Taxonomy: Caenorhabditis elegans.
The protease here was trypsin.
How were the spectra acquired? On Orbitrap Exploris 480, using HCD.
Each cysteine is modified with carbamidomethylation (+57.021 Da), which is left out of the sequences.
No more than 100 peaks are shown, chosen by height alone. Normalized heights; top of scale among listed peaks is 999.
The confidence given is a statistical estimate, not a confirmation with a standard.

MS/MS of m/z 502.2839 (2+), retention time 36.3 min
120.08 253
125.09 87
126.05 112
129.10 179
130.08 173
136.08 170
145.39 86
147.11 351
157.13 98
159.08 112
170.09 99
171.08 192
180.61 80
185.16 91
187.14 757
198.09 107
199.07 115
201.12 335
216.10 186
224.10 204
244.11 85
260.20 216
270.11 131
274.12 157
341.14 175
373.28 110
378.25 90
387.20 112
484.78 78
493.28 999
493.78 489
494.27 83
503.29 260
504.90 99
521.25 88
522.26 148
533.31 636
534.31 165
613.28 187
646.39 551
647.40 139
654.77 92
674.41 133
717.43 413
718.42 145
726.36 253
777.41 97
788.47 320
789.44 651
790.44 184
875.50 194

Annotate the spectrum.
147.11 y1, 260.20 y2, 373.28 y3, 533.31 y4, 646.39 y5, 717.43 y6, 875.50 y8, 216.10 b2, 129.10 y1-H2O, 130.08 y1-NH3, 198.09 b2-H2O, 199.07 b2-NH3, 270.11 b3-NH3, 341.14 b4-NH3, 613.28 b6-H2O, 726.36 b7-H2O, 493.28 p-H2O(2+), 159.08 int. SA, 274.12 int. LC, 387.20 int. LCI, 493.78 p-H2O(2+) M+1, 534.31 y4 M+1, 647.40 y5 M+1

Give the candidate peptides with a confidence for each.
QSAALCILK - secure